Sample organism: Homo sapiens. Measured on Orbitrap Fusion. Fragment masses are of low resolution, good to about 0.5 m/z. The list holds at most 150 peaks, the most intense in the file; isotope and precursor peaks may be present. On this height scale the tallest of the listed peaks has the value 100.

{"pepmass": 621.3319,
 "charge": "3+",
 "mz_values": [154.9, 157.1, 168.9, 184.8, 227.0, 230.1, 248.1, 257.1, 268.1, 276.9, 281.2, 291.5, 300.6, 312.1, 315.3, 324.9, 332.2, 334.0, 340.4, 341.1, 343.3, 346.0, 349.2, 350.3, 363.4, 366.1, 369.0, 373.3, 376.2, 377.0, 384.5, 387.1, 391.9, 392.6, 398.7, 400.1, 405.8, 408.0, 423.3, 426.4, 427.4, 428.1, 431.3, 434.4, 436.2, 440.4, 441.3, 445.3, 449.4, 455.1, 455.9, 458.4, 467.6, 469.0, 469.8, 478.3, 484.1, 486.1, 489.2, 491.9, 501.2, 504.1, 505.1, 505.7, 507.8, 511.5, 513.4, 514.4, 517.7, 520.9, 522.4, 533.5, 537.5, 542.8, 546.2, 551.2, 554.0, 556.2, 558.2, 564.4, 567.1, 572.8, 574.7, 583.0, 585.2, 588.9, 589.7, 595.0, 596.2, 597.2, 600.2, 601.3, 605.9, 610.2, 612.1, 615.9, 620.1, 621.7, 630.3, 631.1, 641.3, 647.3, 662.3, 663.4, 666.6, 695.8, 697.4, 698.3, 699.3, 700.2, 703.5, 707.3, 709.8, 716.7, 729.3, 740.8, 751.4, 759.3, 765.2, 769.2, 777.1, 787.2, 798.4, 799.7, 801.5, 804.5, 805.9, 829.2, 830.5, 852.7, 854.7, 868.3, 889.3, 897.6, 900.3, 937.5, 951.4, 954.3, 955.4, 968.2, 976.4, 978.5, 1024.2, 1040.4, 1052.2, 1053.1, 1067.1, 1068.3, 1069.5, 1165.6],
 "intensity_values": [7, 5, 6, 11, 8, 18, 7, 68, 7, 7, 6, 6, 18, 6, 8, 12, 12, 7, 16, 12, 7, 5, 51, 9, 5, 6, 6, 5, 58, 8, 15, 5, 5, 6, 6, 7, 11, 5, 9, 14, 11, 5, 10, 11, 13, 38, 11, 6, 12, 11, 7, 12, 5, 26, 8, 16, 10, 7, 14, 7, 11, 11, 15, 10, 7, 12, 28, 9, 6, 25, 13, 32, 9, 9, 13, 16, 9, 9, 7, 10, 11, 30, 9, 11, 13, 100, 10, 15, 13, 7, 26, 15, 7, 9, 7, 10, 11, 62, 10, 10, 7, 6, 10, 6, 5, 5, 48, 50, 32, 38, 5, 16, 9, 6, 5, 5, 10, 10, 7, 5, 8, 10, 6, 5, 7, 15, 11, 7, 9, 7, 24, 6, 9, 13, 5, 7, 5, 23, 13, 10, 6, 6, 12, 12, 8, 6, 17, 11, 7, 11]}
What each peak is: y2 2+ = 257.1, b1 = 343.3, y4 2+ = 349.2, y1 = 376.2, y1 iso1 = 377.0, b6-H3PO4 2+ = 398.7, y6 2+ = 434.4, b7-H3PO4 2+ = 449.4, b3 = 501.2, y2 = 513.4, y2 iso1 = 514.4, y8 2+ = 533.5, parent-H3PO4 3+ = 588.9, y3 = 600.2, b4 = 630.3, y4 = 697.4, b9 = 1165.6
Peptide call: [+229.1629]-ISAES[+79.9663]PTGLPSHK[+229.1629], 0.98
Elemental formula: C73[13C]8H135N18[15N]2O27P | Theoretical neutral mass: 1860.9752 Da | Error: -0.7 ppm | Explained intensity: 25% | Backbone bonds with an ion: 9 of 12 | Protein match: Synaptotagmin-like protein 4 (SYTL4, Q96C24) | Taxon: Homo sapiens | Measured neutral mass: 1860.974 Da | Residues whose order the peaks leave open: S2-A3, P6-T7, G8-L9